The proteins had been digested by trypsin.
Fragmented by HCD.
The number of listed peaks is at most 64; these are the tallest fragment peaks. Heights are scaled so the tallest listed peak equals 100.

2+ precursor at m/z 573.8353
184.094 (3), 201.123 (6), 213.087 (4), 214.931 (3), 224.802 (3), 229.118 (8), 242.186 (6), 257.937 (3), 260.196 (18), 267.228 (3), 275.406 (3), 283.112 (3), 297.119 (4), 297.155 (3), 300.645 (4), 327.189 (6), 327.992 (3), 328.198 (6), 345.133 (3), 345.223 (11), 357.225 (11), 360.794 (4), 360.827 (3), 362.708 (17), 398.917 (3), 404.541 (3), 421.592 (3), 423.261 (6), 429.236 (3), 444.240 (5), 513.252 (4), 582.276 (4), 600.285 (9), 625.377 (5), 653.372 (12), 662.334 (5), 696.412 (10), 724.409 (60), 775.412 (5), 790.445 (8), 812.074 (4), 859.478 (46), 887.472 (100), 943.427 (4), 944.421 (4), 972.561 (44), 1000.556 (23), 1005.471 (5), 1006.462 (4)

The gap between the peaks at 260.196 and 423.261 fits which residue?
For a gap of 163.065, the match is tyrosine (Y), with residue mass 163.063.

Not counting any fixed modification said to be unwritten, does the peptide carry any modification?
No.

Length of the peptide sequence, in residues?
10 amino acid residues.

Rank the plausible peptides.
* SLRPQAAYIK (0.99)

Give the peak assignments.
y2 = 260.196; y3 = 423.261; y7 = 790.445; b2 = 201.123; b3 = 357.225; b6 = 653.372; b6 2+ = 327.189; b7 = 724.409; b7 2+ = 362.708; b8 = 887.472; b8 2+ = 444.240; b9 = 1000.556; y2-H2O = 242.186; a6 = 625.377; a7 = 696.412; a8 = 859.478; a9 = 972.561; internal-PQA = 297.155

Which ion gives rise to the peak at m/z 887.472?
m/z 887.472: b8, the first 8 residues (SLRPQAAY), charge 1+.